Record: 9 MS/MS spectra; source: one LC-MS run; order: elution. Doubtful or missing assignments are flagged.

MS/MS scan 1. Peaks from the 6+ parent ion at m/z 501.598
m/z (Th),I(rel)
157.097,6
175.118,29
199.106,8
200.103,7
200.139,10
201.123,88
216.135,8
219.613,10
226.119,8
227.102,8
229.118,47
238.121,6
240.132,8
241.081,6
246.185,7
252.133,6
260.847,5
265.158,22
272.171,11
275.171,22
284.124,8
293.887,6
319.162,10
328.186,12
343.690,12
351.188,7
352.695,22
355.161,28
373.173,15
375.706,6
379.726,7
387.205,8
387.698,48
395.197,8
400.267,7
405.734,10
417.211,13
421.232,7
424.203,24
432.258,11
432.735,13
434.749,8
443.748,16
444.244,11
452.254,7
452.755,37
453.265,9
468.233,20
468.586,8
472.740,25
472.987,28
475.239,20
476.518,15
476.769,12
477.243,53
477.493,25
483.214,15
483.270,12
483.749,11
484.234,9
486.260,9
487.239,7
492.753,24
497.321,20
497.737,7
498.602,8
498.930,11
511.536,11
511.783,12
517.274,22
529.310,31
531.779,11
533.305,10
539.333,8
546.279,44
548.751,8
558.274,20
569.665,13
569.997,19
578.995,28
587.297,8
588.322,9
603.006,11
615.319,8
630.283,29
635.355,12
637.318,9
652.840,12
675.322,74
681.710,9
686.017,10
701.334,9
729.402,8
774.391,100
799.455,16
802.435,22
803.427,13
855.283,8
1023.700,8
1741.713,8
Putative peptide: RGHSAQIAKPIRPGQHPAAS(ph)PTHPGTVR [85%]
Peak assignments: 175.118 = y1 +R | 432.258 = y4 +GTV | 529.310 = y5 +P | 265.158 = y5(2+) | 432.735 = y8(2+) +PTH | 424.203 = y12(3+) | 686.017 = y19(3+) | 351.188 = b3 +RGH | 219.613 = b4(2+) +S | 637.318 = b6 +AQ | 319.162 = b6(2+) | 375.706 = b7(2+) +I | 799.455 = b15(2+) | 533.305 = b15(3+) | 578.995 = b16(3+) +H | 803.427 = b8-H2O | 498.602 = precursor-H2O(6+)
Likely interfering peptide: DIVEAHYR (2+, m/z 501.75): 229.118 = b2 | 328.186 = b3 | 475.239 = y3 | 546.279 = y4 | 675.322 = y5 | 774.391 = y6

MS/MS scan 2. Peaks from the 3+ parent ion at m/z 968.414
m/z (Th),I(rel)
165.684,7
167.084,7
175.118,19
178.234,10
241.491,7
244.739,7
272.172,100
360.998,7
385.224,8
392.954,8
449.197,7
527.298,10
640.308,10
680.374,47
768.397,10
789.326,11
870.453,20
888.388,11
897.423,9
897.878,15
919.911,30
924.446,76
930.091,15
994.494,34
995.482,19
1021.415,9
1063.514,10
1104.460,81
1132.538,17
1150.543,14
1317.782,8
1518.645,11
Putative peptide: RLDC(cam)EDVTDPSTEHSS(ph)PEGPSPGPTR [85%] / RLDC(cam)EDVTDPSTEHS(ph)SPEGPSPGPTR [5%]
Peak assignments, assuming the first: 175.118 = y1 +R | 527.298 = y5 | 768.397 = y8 +GPS | 994.494 = y10 +PE | 385.224 = b3 +RLD | 789.326 = b6 +C(cam)ED | 888.388 = b7 +V | 1104.460 = b9 +TD | 1518.645 = b13 | 1063.514 = y11-H3PO4 | 1150.543 = y12-H3PO4

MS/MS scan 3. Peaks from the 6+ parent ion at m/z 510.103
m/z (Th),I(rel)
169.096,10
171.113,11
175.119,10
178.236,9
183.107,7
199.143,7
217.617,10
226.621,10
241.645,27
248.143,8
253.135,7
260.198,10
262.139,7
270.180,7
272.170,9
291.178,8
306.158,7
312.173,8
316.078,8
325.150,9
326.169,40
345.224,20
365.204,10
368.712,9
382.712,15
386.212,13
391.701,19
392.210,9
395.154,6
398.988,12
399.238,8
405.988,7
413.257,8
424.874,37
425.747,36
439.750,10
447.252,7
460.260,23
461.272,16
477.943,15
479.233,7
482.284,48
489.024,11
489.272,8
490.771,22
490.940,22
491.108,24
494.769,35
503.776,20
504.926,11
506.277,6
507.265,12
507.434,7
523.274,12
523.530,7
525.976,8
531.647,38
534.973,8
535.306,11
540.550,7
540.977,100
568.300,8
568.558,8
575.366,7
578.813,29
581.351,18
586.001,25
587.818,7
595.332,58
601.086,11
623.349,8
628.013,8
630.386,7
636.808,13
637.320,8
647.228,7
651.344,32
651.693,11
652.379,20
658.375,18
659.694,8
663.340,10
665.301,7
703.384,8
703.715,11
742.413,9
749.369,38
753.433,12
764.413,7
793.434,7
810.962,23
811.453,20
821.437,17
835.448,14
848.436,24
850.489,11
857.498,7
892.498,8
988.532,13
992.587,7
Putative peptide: RAHSAQIAKPIRPGHYPASS(ph)PTAVHAVR [95%]
Peak assignments: 175.119 = y1 +R | 345.224 = y3 +AV | 482.284 = y4 +H | 241.645 = y4(2+) | 581.351 = y5 +V | 291.178 = y5(2+) | 753.433 = y7 +TA | 850.489 = y8 +P | 425.747 = y8(2+) | 636.808 = y12(2+) | 424.874 = y12(3+) | 479.233 = y13(3+) +Y | 365.204 = b3 +RAH | 183.107 = b3(2+) | 226.621 = b4(2+) +S | 523.274 = b5 +A | 262.139 = b5(2+) | 326.169 = b6(2+) +Q | 764.413 = b7 +I | 382.712 = b7(2+) | 835.448 = b8 +A | 810.962 = b15(2+) | 540.977 = b15(3+) | 892.498 = b16(2+) +Y | 595.332 = b16(3+) | 368.712 = y7-NH3(2+) | 460.260 = y9-H3PO4(2+) | 503.776 = y10-H3PO4(2+) | 587.818 = y12-H3PO4(2+) | 217.617 = b4-H2O(2+) | 253.135 = b5-H2O(2+) | 507.265 = precursor-NH3(6+) | 169.096 = internal PA | 171.113 = internal AV | 658.375 = internal PIRPGH | 507.434 = precursor-NH3(6+) M+1

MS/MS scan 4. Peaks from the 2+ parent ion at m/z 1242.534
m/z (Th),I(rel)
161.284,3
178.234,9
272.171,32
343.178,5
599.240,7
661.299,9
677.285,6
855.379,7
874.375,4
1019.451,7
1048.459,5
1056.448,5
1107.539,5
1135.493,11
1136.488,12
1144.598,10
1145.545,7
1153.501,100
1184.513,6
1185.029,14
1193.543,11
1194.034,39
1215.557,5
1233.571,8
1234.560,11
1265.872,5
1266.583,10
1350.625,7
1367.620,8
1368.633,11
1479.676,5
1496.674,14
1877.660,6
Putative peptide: KYSNS(ph)DNVETIPNSGHMEEPR [50%] / KYS(ph)NSDNVETIPNSGHMEEPR [40%]
Peak assignments, assuming the first: 272.171 = y2 +PR | 661.299 = y5 +MEE | 855.379 = y7 +GH | 1056.448 = y9 +NS | 1153.501 = y10 +P | 1266.583 = y11 +I | 1367.620 = y12 +T | 1496.674 = y13 +E | 1135.493 = y10-H2O | 1136.488 = y10-NH3 | 677.285 = b6-H3PO4 | 1019.451 = b9-H3PO4 | 1233.571 = b11-H3PO4 | 1193.543 = precursor-H3PO4(2+) | 1368.633 = y12 M+1

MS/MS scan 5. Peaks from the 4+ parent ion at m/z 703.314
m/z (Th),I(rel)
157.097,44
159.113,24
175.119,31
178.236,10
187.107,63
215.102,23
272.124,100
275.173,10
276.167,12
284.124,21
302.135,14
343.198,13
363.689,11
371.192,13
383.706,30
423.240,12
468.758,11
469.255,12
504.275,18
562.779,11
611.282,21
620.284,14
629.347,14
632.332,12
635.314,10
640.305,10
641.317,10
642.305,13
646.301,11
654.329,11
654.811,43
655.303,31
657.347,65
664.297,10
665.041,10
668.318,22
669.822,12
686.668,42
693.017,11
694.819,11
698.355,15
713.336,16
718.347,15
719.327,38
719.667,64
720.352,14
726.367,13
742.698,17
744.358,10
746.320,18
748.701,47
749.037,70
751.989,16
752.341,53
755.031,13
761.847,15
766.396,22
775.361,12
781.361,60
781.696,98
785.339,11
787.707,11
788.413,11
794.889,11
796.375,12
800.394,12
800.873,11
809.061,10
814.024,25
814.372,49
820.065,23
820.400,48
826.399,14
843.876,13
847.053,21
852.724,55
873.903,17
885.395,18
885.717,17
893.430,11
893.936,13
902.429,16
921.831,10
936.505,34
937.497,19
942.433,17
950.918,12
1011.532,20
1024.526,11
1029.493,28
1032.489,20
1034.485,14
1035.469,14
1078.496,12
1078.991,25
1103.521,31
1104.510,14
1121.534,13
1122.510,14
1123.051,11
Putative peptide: GVDVSVGSQHEDRKDS(ph)PIS(ph)PHFTR [98%]
Peak assignments: 175.119 = y1 +R | 276.167 = y2 +T | 423.240 = y3 +F | 657.347 = y5 +PH | 1034.485 = y8 +PIS(ph) | 751.989 = y18(3+) | 814.024 = y20(3+) +SV | 847.053 = y21(3+) +V | 885.395 = y22(3+) +D | 157.097 = b2 +GV | 272.124 = b3 +D | 371.192 = b4 +V | 726.367 = y6-H3PO4 | 363.689 = y6-H3PO4(2+) | 936.505 = y8-H3PO4 | 468.758 = y8-H3PO4(2+) | 1103.521 = y9-H3PO4 | 873.903 = y14-H3PO4(2+) | 942.433 = y15-H3PO4(2+) | 1078.496 = b11-NH3 | 796.375 = b15-H2O(2+) | 343.198 = a4 | 284.124 = internal DVS-H2O | 302.135 = internal DVS | 469.255 = y8-H3PO4(2+) M+1

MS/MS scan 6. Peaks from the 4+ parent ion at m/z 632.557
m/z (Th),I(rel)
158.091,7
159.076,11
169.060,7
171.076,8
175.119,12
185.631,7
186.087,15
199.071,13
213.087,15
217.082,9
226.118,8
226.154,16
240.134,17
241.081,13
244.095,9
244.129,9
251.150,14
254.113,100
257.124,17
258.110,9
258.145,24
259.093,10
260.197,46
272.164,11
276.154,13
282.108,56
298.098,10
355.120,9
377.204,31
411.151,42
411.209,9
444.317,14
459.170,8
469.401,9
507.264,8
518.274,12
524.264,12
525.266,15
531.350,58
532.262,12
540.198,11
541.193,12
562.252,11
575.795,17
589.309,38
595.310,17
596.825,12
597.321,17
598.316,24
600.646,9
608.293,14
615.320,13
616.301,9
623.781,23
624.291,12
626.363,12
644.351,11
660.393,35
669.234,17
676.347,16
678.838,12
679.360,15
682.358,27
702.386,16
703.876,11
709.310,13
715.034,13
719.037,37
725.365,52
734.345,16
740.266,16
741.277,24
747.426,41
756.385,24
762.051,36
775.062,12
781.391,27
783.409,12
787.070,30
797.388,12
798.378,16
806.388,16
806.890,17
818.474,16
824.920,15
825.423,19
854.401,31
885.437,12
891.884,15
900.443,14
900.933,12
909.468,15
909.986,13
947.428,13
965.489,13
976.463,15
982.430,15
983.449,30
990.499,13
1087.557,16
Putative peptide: AGQENIS(ph)VSKRDTAGDASESALLK [75%] / AGQENISVS(ph)KRDTAGDASESALLK [10%] / AGQENISVSKRDT(ph)AGDASESALLK [5%]
Peak assignments, assuming the first: 260.197 = y2 +LK | 444.317 = y4 +AL | 531.350 = y5 +S | 660.393 = y6 +E | 747.426 = y7 +S | 990.499 = y10 +GDA | 824.920 = y16(2+) | 257.124 = b3 +AGQ | 781.391 = b8-H3PO4 | 806.388 = b16-H3PO4(2+) | 806.890 = b16-H3PO4(2+) M+1 | 825.423 = y16(2+) M+1

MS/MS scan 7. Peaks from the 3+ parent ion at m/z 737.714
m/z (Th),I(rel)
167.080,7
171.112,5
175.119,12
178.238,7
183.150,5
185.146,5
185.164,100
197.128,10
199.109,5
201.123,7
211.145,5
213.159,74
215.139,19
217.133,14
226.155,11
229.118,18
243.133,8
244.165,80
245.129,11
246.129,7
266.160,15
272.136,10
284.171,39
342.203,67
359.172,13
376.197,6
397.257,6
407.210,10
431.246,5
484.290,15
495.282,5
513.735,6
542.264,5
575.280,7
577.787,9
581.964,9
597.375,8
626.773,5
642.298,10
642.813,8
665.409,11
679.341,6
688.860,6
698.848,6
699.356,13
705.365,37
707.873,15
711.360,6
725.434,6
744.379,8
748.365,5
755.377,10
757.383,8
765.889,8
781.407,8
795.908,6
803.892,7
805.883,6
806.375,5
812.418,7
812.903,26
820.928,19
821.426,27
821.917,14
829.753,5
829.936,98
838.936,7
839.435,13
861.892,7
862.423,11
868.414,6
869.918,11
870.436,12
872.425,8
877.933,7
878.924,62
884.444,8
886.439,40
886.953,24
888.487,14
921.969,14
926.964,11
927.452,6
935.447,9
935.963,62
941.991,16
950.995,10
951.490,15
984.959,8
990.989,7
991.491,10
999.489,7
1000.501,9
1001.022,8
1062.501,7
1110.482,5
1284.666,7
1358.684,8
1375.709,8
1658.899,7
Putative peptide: IVEIPFNS(ph)TNKYQLSIHK [60%] / IVEIPFNST(ph)NKYQLSIHK [40%]
Peak assignments, assuming the first: 284.171 = y2 +HK | 397.257 = y3 +I | 484.290 = y4 +S | 597.375 = y5 +L | 725.434 = y6 +Q | 888.487 = y7 +Y | 878.924 = y14(2+) | 213.159 = b2 +IV | 342.203 = b3 +E | 266.160 = y2-H2O | 707.873 = y12-H3PO4(2+) | 748.365 = y12-NH3(2+) | 781.407 = y13-H3PO4(2+) | 829.936 = y14-H3PO4(2+) | 869.918 = y14-H2O(2+) | 926.964 = y15-NH3(2+) | 950.995 = y16-H3PO4(2+) | 990.989 = y16-H2O(2+) | 991.491 = y16-NH3(2+) | 185.164 = a2 | 359.172 = internal PFN | 951.490 = y16-H3PO4(2+) M+1

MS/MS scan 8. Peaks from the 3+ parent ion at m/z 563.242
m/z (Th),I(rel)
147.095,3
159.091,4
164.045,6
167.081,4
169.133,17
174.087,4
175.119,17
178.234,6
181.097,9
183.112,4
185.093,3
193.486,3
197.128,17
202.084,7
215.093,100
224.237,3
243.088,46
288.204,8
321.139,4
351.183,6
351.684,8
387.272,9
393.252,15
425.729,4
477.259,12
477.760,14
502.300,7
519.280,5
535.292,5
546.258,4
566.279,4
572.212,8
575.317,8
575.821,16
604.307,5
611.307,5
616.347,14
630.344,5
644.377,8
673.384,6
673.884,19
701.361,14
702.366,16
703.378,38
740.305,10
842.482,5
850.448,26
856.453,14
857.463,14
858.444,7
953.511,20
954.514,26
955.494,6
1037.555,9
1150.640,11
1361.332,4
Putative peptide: NSWDS(ph)PAFSNDVIR [98%]
Peak assignments: 175.119 = y1 +R | 288.204 = y2 +I | 387.272 = y3 +V | 502.300 = y4 +D | 616.347 = y5 +N | 703.378 = y6 +S | 850.448 = y7 +F | 425.729 = y7(2+) | 202.084 = b2 +NS | 572.212 = b5-H3PO4 | 740.305 = b7-H3PO4 | 174.087 = a2 | 159.091 = imm(W)

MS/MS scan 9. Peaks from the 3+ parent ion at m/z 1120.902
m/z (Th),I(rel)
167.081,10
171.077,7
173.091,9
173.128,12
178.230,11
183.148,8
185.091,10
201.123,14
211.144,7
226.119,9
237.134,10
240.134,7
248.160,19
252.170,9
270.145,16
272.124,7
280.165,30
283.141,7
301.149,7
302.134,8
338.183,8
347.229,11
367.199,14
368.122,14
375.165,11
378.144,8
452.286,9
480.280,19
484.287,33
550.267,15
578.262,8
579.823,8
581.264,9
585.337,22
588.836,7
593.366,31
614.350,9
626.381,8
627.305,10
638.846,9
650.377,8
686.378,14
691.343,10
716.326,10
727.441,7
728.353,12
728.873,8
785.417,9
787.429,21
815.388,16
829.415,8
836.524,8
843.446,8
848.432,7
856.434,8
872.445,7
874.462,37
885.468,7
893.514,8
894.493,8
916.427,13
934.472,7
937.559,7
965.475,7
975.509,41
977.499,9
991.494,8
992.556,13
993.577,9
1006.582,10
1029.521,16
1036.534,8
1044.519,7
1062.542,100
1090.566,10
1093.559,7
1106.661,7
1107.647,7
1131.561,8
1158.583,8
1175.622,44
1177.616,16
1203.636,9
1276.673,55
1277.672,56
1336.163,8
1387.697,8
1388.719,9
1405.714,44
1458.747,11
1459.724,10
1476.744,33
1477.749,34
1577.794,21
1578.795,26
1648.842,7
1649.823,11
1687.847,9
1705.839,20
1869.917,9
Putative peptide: SLS(ph)PIIGKDVLTSTYGATAETLSTSTTTHVTK [99%]
Peak assignments: 248.160 = y2 +TK | 347.229 = y3 +V | 484.287 = y4 +H | 585.337 = y5 +T | 686.378 = y6 +T | 787.429 = y7 +T | 874.462 = y8 +S | 975.509 = y9 +T | 1062.542 = y10 +S | 1175.622 = y11 +L | 1276.673 = y12 +T | 638.846 = y12(2+) | 1405.714 = y13 +E | 1476.744 = y14 +A | 1577.794 = y15 +T | 1648.842 = y16 +A | 201.123 = b2 +SL | 368.122 = b3 +S(ph) | 578.262 = b5 +PI | 691.343 = b6 +I | 991.494 = b9 +GKD | 1203.636 = b11 +VL | 1044.519 = y10-H2O | 1387.697 = y13-H2O | 1458.747 = y14-H2O | 1459.724 = y14-NH3 | 1687.847 = y17-H2O | 270.145 = b3-H3PO4 | 367.199 = b4-H3PO4 | 480.280 = b5-H3PO4 | 593.366 = b6-H3PO4 | 893.514 = b9-H3PO4 | 173.128 = a2 | 173.091 = internal AT | 183.148 = internal PI-CO | 211.144 = internal PI | 237.134 = internal HV | 301.149 = internal GKD | 302.134 = internal TAE | 338.183 = internal THV | 378.144 = internal LS(ph)P | 1277.672 = y12 M+1 | 1477.749 = y14 M+1 | 1578.795 = y15 M+1

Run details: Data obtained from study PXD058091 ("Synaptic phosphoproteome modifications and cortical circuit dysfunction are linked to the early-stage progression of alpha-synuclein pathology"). Organism of origin: Mus musculus. Sample details: strain: C57; material: sensorimotor cortex homogenate; treatment: alpha-synuclein preformed fibrils; time: 3 months post-injection; extract: phosphopeptide enrichment (PolyMAC). The digestion used trypsin. Note that the data were acquired on Orbitrap Fusion Lumos with HCD fragmentation.